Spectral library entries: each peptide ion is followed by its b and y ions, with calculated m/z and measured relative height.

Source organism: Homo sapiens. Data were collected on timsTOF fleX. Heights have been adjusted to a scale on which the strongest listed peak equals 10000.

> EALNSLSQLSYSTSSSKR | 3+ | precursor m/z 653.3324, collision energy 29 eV
501.746, 8208 = y9 2+
515.246, 3679 = b5
622.318, 10000 = y11 2+
665.358, 5093 = y6
665.833, 8398 = y12 2+
722.376, 1132 = y13 2+
765.892, 8018 = y14 2+
822.913, 7075 = y15 2+
879.455, 6602 = y16 2+
915.453, 1792 = y8
1002.485, 4812 = y9

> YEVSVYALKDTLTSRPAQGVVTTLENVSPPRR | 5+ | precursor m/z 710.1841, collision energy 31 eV
293.113, 6353 = b2
392.182, 2396 = b3
479.214, 3855 = b4
578.282, 4480 = b5
812.383, 2812 = b7
862.476, 938 = y16 2+
911.003, 10000 = y17 2+
1067.596, 938 = y9

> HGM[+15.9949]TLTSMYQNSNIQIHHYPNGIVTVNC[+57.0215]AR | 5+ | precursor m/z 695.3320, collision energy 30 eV
406.187, 7109 = y3
443.171, 2666 = b4
520.230, 6113 = y4
583.752, 9111 = b10 2+
600.811, 7998 = y11 2+
619.298, 9111 = y5
657.302, 2888 = b6
720.346, 4778 = y6
744.334, 7222 = b7
750.872, 2778 = y13 2+
819.402, 6445 = y14 2+
819.414, 3999 = y7
875.375, 10000 = b8
1038.438, 3223 = b9
1097.053, 2222 = y19 2+
1154.074, 10000 = y20 2+

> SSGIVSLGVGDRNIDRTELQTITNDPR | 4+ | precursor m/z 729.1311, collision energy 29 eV
272.172, 4443 = y2
345.177, 7070 = b4
444.245, 4849 = b5
602.289, 2827 = y5
701.383, 6162 = b8
715.373, 8584 = y6
722.381, 10000 = y12 2+
800.451, 4646 = b9
816.421, 4646 = y7
857.473, 9897 = b10
1049.548, 4646 = b20 2+
1057.533, 2222 = y18 2+
1100.072, 6060 = b21 2+
1128.601, 3738 = b12
1207.138, 909 = b23 2+
1235.636, 5859 = y22 2+